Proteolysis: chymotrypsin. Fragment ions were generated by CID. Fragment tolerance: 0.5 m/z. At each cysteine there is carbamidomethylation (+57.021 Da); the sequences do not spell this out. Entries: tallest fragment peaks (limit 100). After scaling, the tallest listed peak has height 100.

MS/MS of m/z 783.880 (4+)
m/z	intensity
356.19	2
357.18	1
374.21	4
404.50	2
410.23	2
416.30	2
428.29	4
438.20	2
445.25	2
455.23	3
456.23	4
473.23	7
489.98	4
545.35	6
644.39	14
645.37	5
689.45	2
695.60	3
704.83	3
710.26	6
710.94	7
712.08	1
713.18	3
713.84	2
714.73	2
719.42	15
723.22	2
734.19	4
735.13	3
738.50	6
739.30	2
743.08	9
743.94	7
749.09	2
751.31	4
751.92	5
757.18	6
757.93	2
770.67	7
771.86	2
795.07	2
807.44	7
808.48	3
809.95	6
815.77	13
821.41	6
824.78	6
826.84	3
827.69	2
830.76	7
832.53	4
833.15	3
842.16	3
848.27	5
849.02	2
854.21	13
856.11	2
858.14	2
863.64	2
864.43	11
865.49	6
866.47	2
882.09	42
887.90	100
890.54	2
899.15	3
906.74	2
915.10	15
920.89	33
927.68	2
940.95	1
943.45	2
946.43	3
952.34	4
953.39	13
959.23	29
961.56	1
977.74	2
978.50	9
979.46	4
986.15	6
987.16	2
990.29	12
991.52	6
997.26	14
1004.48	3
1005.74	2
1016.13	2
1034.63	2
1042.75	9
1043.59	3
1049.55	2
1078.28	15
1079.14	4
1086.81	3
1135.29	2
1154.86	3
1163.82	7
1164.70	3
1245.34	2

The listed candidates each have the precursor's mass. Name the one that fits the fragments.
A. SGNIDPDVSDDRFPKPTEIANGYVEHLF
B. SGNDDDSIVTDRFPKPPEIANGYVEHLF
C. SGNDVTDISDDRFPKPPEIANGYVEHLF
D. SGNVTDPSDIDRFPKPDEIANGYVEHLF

Option C, SGNDVTDISDDRFPKPPEIANGYVEHLF.

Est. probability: 99%
Ions assigned: 356.19 b4-H2O | 374.21 b4 | 455.23 b5-H2O | 456.23 b5-NH3 | 473.23 b5 | 545.35 y4 | 644.39 y5 | 645.37 y5 iso1 | 719.42 b20³⁺ | 815.77 y21³⁺ or b15-H2O²⁺ | 854.21 y22³⁺ | 864.43 y7 | 865.49 y7 iso1 | 887.90 y23³⁺ | 959.23 y25³⁺ | 978.50 y8 | 979.46 y8 iso1 | 997.26 y26³⁺ | 1004.48 b10 | 1042.75 b19²⁺ | 1078.28 b20²⁺